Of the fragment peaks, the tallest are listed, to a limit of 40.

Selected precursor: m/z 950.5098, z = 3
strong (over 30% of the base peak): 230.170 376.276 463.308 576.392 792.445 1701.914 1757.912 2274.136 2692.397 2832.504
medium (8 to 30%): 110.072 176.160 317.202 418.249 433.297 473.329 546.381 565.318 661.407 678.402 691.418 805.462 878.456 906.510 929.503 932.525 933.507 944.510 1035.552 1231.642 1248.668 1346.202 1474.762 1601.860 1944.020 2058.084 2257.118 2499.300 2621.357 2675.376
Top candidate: (+229.16)-STFLNHYRPELNLETNDISK(+229.16), 99%
PTMs: a TMT 6/10/11-plex tag on the N-terminus and a TMT 6/10/11-plex tag on K20
Chemical formula: C121[13C]8H203N31[15N]2O39
Calculated mass: 2848.5125 Da
Mass error: -1.7 ppm
Intensity explained: 61%
Backbone bonds with an ion: 15 of 19
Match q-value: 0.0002
Protein match: Small ribosomal subunit biogenesis GTPase RsgA (rsgA, P67681)
Species: Staphylococcus aureus
Assignments: 376.276 = y1 +K(+229.16), 463.308 = y2 +S, 576.392 = y3 +I, 691.418 = y4 +D, 805.462 = y5 +N, 906.510 = y6 +T, 1035.552 = y7 +E, 1601.860 = y12, 2058.084 = y15 +HYR, 317.202 = b1 +(+229.16)-S, 418.249 = b2 +T, 565.318 = b3 +F, 678.402 = b4 +L, 792.445 = b5 +N, 929.503 = b6 +H, 1248.668 = b8 +YR, 1474.762 = b10 +PE, 1944.020 = b14, 2274.136 = b17 +TND, 1231.642 = b8-NH3, 2257.118 = b17-NH3, 944.510 = parent-H2O(3+), 110.072 = immonium H, 230.170 = cleaved tag

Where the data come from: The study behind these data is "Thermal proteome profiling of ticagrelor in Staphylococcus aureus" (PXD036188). The sample originates from Staphylococcus aureus. The sample: tmt mix: ticagrelor doses and temperatures (2D thermal proteome profiling). Digestion: trypsin. Data acquired on Q Exactive.